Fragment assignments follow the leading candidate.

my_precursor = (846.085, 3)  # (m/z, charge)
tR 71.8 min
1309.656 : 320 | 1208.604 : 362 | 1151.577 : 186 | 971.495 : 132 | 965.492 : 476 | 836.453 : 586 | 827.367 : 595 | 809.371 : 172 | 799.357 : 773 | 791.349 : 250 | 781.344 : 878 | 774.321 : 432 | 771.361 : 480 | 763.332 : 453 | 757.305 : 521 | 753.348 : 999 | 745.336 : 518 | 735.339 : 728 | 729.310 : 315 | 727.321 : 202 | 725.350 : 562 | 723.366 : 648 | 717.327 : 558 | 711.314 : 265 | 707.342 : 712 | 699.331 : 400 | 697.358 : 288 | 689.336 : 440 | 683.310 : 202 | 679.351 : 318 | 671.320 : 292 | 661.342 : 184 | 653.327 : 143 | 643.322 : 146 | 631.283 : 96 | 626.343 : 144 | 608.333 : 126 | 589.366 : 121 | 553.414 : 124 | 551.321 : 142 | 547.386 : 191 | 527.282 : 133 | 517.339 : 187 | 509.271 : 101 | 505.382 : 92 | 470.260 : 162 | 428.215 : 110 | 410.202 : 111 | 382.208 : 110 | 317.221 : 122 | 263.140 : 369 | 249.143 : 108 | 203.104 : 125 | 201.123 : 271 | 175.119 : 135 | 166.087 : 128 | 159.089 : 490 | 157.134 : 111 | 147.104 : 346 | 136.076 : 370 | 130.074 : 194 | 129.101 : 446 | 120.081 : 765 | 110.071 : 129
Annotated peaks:
imm. Y: 136.076
imm. W: 159.089
y3: 317.221
b5-H2O: 410.202
b5: 428.215
b6-H2O: 509.271
b6: 527.282
y5: 551.321
b7-H2O: 608.333
b7: 626.343
y7: 723.366
y8: 836.453
y9: 965.492
y10: 1151.577
y11: 1208.604
y12: 1309.656
Match: EGAGIVVAMGENVTGWEIGDYAGIK, 0.90
Modified residues: none | Elemental formula: C112H174N28O37S | Cleavages seen: 11 of 24 | Specificity: one end was not made by the enzyme

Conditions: Digestion was done with trypsin.